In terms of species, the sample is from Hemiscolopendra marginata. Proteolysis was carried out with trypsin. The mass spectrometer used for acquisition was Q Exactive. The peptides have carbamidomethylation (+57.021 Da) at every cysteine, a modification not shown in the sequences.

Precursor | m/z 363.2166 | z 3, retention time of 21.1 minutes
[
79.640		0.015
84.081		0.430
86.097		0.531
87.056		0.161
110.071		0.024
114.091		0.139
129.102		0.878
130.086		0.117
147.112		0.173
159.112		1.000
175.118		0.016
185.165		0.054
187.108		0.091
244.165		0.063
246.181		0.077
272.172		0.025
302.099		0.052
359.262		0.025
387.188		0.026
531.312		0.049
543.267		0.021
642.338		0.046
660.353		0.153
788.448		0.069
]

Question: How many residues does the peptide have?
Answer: Residue count: 10.

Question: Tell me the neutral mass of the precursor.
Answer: 1086.628 Da [(m/z − 1.00728) × 3].

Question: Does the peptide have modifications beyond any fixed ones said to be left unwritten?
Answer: None.

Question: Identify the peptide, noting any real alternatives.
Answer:
- SVLKEGDIVK (confidence 99%)

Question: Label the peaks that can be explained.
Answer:
mz,ion
159.11,a(2)
129.10,y(1)-H2O
86.10,immonium L/I
84.08,immonium K-NH3
147.11,y(1)
660.35,y(6)
130.09,y(1)-NH3
187.11,b(2)
246.18,y(2)
788.45,y(7)
302.10,int EGD
531.31,y(5)
642.34,y(6)-H2O
359.26,y(3)

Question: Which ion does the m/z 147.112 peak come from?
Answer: What appears at m/z 147.112 is y(1), namely the last residue (K), charge 1+.